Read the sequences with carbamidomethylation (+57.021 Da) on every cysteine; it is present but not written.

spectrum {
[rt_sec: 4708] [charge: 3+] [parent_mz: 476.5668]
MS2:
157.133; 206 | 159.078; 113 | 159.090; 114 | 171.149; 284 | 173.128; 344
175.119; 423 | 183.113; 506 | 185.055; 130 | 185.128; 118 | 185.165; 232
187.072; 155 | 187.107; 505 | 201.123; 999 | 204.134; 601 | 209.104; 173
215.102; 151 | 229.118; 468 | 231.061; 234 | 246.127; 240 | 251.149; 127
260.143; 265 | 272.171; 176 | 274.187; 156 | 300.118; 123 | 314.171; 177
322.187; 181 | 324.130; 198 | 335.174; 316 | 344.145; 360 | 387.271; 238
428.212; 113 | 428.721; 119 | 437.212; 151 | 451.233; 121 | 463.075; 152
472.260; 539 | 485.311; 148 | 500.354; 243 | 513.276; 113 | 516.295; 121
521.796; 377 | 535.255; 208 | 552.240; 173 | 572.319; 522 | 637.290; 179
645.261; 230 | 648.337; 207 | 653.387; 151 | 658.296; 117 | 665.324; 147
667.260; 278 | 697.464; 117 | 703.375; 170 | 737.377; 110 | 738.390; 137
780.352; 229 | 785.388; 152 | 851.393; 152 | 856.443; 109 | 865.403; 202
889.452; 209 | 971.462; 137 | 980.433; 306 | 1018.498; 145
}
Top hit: LDDLDAHLAEMKG [0.99]
Elemental formula: C60H98N16O22S
Monoisotopic mass: 1426.6762 Da
Share of listed intensity explained: 33%
Backbone bonds with an ion: 8 of 12
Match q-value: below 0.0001
Taxon: Ruegeria pomeroyi
Residues whose order the peaks leave open: L1-D2, A6-H7, A9-E10, K12-G13
Labelled peaks:
* 201.123 = a2
* 204.134 = y2
* 187.107 = y2-NH3
* 229.118 = b2
* 344.145 = b3
* 335.174 = y3
* 780.352 = b7
* 535.255 = y5
* 648.337 = y6
* 324.130 = int(DAH)
* 322.187 = int(AHL)
* 314.171 = int(LAE)
* 437.212 = int(LDAH)
* 971.462 = y9
* 451.233 = int(HLAE)
* 428.721 = y8²⁺

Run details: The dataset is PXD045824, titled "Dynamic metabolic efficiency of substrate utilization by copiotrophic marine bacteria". Species listed for the study: Alteromonas macleodii and Ruegeria pomeroyi DSS-3. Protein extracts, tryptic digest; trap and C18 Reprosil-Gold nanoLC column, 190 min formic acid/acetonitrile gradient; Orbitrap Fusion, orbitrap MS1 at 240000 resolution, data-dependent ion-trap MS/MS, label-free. Sample conditions: strain: DSS-3; material: cells; medium: acetate. Digestion of the proteins employed trypsin. Analysis was carried out on Orbitrap Fusion.